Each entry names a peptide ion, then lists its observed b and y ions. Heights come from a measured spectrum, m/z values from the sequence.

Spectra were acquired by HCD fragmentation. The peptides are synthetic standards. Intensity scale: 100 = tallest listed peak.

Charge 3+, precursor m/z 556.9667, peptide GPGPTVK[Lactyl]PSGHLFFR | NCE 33
ion at 155.081, 23 <b2>
ion at 175.119, 8 <y1>
ion at 212.103, 8 <b3>
ion at 309.156, 1 <b4>
ion at 322.187, 3 <y2>
ion at 355.198, 3 <b7++>
ion at 360.203, 6 <y5++>
ion at 388.714, 2 <y6++>
ion at 432.230, 4 <y7++>
ion at 447.240, 1 <b9++>
ion at 469.256, 13 <y3>
ion at 480.756, 25 <y8++>
ion at 509.272, 1 <b6>
ion at 580.814, 21 <y9++>
ion at 582.340, 16 <y4>
ion at 630.348, 3 <y10++>
ion at 674.356, 2 <b13++>
ion at 680.872, 3 <y11++>
ion at 709.388, 1 <b7>
ion at 719.399, 5 <y5>
ion at 729.399, 6 <y12++>
ion at 757.909, 5 <y13++>
ion at 776.420, 7 <y6>
ion at 863.452, 11 <y7>
ion at 893.473, 2 <b9>
ion at 960.505, 100 <y8>
ion at 1160.621, 17 <y9>
ion at 1259.690, 5 <y10>
ion at 1360.737, 3 <y11>

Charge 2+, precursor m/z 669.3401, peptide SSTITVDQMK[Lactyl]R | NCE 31
ion at 175.071, 8 <b2>
ion at 175.119, 35 <y1>
ion at 276.119, 21 <b3>
ion at 375.184, 2 <y5++>
ion at 375.235, 6 <y2>
ion at 389.203, 3 <b4>
ion at 424.718, 1 <y6++>
ion at 490.251, 4 <b5>
ion at 506.276, 8 <y3>
ion at 531.784, 1 <y8++>
ion at 582.308, 1 <y9++>
ion at 634.334, 25 <y4>
ion at 704.346, 1 <b7>
ion at 749.361, 58 <y5>
ion at 832.405, 1 <b8>
ion at 848.429, 47 <y6>
ion at 949.477, 100 <y7>
ion at 963.445, 1 <b9>
ion at 1062.561, 17 <y8>
ion at 1163.609, 4 <y9>
ion at 1250.641, 1 <y10>

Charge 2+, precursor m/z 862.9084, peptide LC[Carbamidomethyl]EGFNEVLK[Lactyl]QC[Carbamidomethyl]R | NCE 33
ion at 175.119, 85 <y1>
ion at 403.165, 8 <b3>
ion at 460.186, 48 <b4>
ion at 1322.652, 100 <y10>

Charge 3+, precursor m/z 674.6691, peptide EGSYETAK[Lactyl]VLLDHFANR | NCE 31
ion at 175.119, 39 <y1>
ion at 187.071, 33 <b2>
ion at 274.103, 17 <b3>
ion at 289.162, 19 <y2>
ion at 322.667, 9 <y5++>
ion at 360.199, 25 <y3>
ion at 380.180, 34 <y6++>
ion at 436.722, 27 <y7++>
ion at 437.167, 2 <b4>
ion at 493.264, 17 <y8++>
ion at 507.267, 32 <y4>
ion at 519.243, 18 <b9++>
ion at 542.799, 48 <y9++>
ion at 642.857, 71 <y10++>
ion at 644.326, 69 <y5>
ion at 678.375, 39 <y11++>
ion at 728.899, 100 <y12++>
ion at 759.353, 69 <y6>
ion at 793.420, 55 <y13++>
ion at 872.437, 51 <y7>
ion at 874.952, 11 <y14++>
ion at 918.468, 23 <y15++>
ion at 924.444, 3 <b16++>
ion at 946.979, 9 <y16++>
ion at 985.521, 84 <y8>
ion at 1037.479, 2 <b9>
ion at 1084.590, 54 <y9>
ion at 1284.706, 19 <y10>

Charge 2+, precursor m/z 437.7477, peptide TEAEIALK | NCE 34
ion at 147.113, 80 <y1>
ion at 231.098, 60 <b2>
ion at 260.197, 50 <y2>
ion at 302.135, 7 <b3>
ion at 331.234, 55 <y3>
ion at 431.177, 5 <b4>
ion at 444.318, 36 <y4>
ion at 573.361, 17 <y5>
ion at 644.398, 100 <y6>
ion at 773.440, 20 <y7>

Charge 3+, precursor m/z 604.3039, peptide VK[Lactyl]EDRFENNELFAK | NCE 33
ion at 147.113, 49 <y1>
ion at 183.113, 2 <y3++>
ion at 218.150, 59 <y2>
ion at 300.192, 31 <b2>
ion at 350.685, 5 <b5++>
ion at 365.218, 43 <y3>
ion at 424.219, 1 <b6++>
ion at 429.234, 4 <b3>
ion at 478.302, 20 <y4>
ion at 488.740, 3 <b7++>
ion at 544.261, 1 <b4>
ion at 545.762, 6 <b8++>
ion at 602.783, 12 <b9++>
ion at 607.345, 5 <y5>
ion at 634.325, 10 <y10++>
ion at 667.305, 22 <b10++>
ion at 691.839, 25 <y11++>
ion at 700.362, 5 <b5>
ion at 721.388, 9 <y6>
ion at 756.360, 100 <y12++>
ion at 835.431, 11 <y7>
ion at 847.431, 8 <b6>
ion at 856.418, 100 <y13++>
ion at 964.473, 4 <y8>
ion at 976.473, 7 <b7>
ion at 1090.516, 8 <b8>
ion at 1111.542, 2 <y9>
ion at 1204.559, 4 <b9>
ion at 1333.602, 11 <b10>
ion at 1446.686, 5 <b11>

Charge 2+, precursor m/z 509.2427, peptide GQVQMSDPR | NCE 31
ion at 175.119, 17 <y1>
ion at 186.087, 53 <b2>
ion at 237.619, 1 <y4++>
ion at 272.172, 100 <y2>
ion at 285.156, 11 <b3>
ion at 387.199, 2 <y3>
ion at 413.214, 2 <b4>
ion at 416.703, 2 <y7++>
ion at 474.231, 5 <y4>
ion at 544.255, 4 <b5>
ion at 605.271, 12 <y5>
ion at 631.287, 1 <b6>
ion at 733.330, 19 <y6>
ion at 746.314, 1 <b7>
ion at 832.398, 17 <y7>

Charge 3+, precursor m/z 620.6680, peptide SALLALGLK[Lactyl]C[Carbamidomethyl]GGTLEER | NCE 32
ion at 159.076, 38 <b2>
ion at 175.119, 32 <y1>
ion at 272.160, 94 <b3>
ion at 273.648, 1 <y4++>
ion at 304.162, 27 <y2>
ion at 385.245, 19 <b4>
ion at 433.204, 11 <y3>
ion at 456.282, 37 <b5>
ion at 546.288, 30 <y4>
ion at 626.387, 15 <b7>
ion at 646.319, 7 <y11++>
ion at 647.336, 16 <y5>
ion at 657.858, 2 <b13++>
ion at 738.380, 2 <y13++>
ion at 739.471, 2 <b8>
ion at 761.379, 100 <y7>
ion at 851.464, 3 <y15++>
ion at 939.587, 1 <b9>
ion at 1291.631, 3 <y11>

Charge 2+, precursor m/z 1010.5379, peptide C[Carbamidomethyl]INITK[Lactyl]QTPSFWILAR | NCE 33
ion at 175.119, 54 <y1>
ion at 246.156, 22 <y2>
ion at 359.240, 27 <y3>
ion at 472.324, 16 <y4>
ion at 658.404, 10 <y5>
ion at 805.472, 5 <y6>
ion at 892.504, 8 <y7>
ion at 989.557, 100 <y8>
ion at 1090.604, 56 <y9>
ion at 1218.663, 59 <y10>
ion at 1418.779, 41 <y11>
ion at 1519.827, 53 <y12>
ion at 1632.911, 6 <y13>

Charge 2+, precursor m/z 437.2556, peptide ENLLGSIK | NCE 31
ion at 147.113, 33 <y1>
ion at 244.093, 20 <b2>
ion at 259.171, 4 <y5++>
ion at 260.197, 10 <y2>
ion at 315.713, 3 <y6++>
ion at 347.229, 12 <y3>
ion at 357.177, 6 <b3>
ion at 372.734, 1 <y7++>
ion at 404.250, 100 <y4>
ion at 470.261, 1 <b4>
ion at 517.334, 53 <y5>
ion at 527.282, 1 <b5>
ion at 630.419, 28 <y6>
ion at 727.398, 1 <b7>
ion at 744.461, 5 <y7>